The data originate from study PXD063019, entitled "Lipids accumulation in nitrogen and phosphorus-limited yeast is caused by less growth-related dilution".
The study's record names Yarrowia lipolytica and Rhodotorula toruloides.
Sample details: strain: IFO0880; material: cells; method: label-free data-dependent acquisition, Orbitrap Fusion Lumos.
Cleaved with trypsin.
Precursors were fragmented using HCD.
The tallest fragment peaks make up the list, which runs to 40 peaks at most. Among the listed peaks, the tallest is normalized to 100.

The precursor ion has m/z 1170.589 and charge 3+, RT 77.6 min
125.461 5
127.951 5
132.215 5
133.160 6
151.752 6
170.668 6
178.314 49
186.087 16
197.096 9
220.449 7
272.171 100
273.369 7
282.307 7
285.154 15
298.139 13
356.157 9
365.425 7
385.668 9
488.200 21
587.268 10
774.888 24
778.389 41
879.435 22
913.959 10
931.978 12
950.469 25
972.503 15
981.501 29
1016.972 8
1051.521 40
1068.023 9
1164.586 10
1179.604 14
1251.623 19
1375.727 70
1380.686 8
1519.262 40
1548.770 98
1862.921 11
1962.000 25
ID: ANVSTPSPRPATPVPSTSDVPAESLTATPFFDPR
How sure: 0.90
Intensity explained: 82%; Backbone bonds with an ion: 15 of 33; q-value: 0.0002; Precursor neutral mass: 3508.745 Da; Stretches of unproven order: A1-N2, S4-T5, P6-T12, P13-V14, P15-D19, P21-A22, P29-D32, P33-R34
Fragment assignments: b2 = 186.09, y2 = 272.17, b3 = 285.15, PAE internal = 298.14, PSTSD internal = 488.20, PSTSDV internal = 587.27, y14^2 = 774.89, y6 = 778.39, y7 = 879.44, b19^2 = 931.98, y8 = 950.47, b20-H2O^2 = 972.50, b20^2 = 981.50, y9 = 1051.52, y20^2 = 1068.02, y10 = 1164.59, b12 = 1179.60, y11 = 1251.62, b14 = 1375.73, y12 = 1380.69, y29^2 = 1519.26, y14 = 1548.77, b19 = 1862.92, b20 = 1962.00